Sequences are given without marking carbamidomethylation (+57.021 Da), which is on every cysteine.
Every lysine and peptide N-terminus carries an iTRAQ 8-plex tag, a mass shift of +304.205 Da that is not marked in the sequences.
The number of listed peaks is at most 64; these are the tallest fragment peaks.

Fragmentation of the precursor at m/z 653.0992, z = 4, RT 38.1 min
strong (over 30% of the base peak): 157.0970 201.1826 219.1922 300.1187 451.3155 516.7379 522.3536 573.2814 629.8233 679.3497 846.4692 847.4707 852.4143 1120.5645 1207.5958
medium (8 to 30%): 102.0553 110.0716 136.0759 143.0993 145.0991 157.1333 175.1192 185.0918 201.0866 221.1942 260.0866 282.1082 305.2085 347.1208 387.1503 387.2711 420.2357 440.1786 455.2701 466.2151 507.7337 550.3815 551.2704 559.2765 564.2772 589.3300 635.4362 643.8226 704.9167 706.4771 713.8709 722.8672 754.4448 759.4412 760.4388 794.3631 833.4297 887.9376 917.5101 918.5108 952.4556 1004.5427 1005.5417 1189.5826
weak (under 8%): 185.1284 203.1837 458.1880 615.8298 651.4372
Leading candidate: DMGADHTILVSSGDAEAIAK 0.99
PTMs: only the fixed ones
Chemical formula: C97[13C]14H185N29[15N]2O38S
Theoretical neutral mass: 2608.3628 Da
Precursor mass error: +1.9 ppm
Bonds covered: 15 of 19
Source protein: Sorbitol dehydrogenase (C7M84_018759, A0A423SGQ4)
Neutral mass: 2608.368 Da
Matched peaks:
y2+: 522.3536
y1+: 451.3155
b9++: 629.8233
b8++: 573.2814
b14++: 852.4143
b7++: 516.7379
b4+: 679.3497
y3+: 635.4362
immonium E: 102.0553
b8-H2O++: 564.2772
b7-H2O++: 507.7337
immonium H: 110.0716
int(AE): 201.0866
int(AI-CO): 157.1333
int(DAEA): 387.1503
b11-H2O++: 713.8709
y4+: 706.4771
b15++: 887.9376
b1+: 420.2357
int(SSGD): 347.1208
y7-NH3+: 1004.5427
b5+: 794.3631
int(SGD): 260.0866
b6++: 466.2151
b11++: 722.8672
b16++: 952.4556
b2+: 551.2704
int(AI): 185.1284

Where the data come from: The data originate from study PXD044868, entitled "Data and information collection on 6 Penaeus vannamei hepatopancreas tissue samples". Sample from Penaeus vannamei. Shrimp (Penaeus vannamei) were injected with dsRNA against interferon regulatory factor (PvIRF) or control EGFP dsRNA, then infected with white spot syndrome virus 12 h later. Hepatopancreas was collected 12 h after infection, pooled into three subgroups per group, and profiled by iTRAQ quantitative proteomics. Digested with trypsin. Acquisition was done on Q Exactive HF.